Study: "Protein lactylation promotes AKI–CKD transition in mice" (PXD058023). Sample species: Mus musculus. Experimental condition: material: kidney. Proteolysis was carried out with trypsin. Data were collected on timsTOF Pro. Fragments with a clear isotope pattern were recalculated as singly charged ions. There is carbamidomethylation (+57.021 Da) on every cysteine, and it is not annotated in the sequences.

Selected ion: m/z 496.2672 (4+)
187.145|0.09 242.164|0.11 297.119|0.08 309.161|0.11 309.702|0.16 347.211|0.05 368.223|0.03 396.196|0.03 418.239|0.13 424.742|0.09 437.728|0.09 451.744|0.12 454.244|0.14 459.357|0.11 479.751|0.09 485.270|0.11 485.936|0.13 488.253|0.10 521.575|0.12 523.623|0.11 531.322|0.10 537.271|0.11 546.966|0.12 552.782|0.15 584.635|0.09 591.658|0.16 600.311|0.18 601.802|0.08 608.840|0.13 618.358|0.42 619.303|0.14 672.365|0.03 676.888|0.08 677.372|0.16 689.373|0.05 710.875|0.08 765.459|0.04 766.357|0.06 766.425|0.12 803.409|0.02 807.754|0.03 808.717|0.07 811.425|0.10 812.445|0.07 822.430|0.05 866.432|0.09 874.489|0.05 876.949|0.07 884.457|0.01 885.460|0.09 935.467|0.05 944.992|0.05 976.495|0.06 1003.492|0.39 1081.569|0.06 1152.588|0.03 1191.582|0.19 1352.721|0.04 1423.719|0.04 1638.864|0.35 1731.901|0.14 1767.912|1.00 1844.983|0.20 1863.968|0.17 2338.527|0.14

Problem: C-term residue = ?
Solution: It is arginine (R).

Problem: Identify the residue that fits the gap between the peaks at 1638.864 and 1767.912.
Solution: Gap 129.048: glutamate (E), residue mass 129.043.

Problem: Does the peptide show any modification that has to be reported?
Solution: Yes, list hydroxyisobutyrylation on K9.

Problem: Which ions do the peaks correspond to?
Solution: 418.239: y4, 531.322: y5, 618.358: y6, 451.744: y8^2, 1352.721: y11, 485.270: y12^3, 1638.864: y14, 546.966: y14^3, 1767.912: y15, 884.457: y15^2, 866.432: b8, 885.460: y8-NH3, 811.425: y14-NH3^2, 1863.968: y16-NH3, 600.311: b10-H2O^2, 187.145: a2

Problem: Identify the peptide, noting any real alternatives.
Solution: TLEANTHVK[+86.0368]HFSLAATR
Confidence: high
Also possible: none

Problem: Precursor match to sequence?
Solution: Computed m/z 496.2668, giving +0.8 ppm error.

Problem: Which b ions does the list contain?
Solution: b8.

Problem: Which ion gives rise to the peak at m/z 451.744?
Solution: Assignment for m/z 451.744: y8^2, i.e. the last 8 residues (HFSLAATR), charge 2+.